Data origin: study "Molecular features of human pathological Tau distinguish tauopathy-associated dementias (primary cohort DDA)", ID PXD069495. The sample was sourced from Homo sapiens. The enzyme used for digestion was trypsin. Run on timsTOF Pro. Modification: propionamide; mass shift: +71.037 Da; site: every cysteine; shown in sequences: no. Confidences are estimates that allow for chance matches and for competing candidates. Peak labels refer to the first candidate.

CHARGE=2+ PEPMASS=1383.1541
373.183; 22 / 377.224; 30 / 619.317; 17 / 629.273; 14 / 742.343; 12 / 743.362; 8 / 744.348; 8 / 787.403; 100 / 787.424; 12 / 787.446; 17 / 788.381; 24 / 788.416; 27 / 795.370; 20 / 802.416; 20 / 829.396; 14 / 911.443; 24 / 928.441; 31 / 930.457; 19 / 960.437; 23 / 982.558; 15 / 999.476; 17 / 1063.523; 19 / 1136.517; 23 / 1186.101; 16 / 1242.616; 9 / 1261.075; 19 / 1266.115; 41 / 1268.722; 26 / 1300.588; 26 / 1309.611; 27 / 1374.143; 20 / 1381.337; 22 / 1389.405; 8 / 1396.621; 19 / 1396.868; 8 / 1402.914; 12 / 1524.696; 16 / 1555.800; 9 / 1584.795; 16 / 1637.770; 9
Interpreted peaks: 377.224 -> y_3, 619.317 -> y_5, 787.403 -> y_7, 1063.523 -> y_9, 1524.696 -> y_13, 1637.770 -> y_14, 1266.115 -> y_22 2+, 629.273 -> b_5, 742.343 -> b_6, 829.396 -> b_7, 928.441 -> b_8, 999.476 -> b_9, 960.437 -> y_17-NH3 2+, 911.443 -> b_8-NH3, 1374.143 -> p-H2O 2+
Possible peptides:
#1 AYHEQLSVAEITN(deam)ACFEPANQMVK | 80%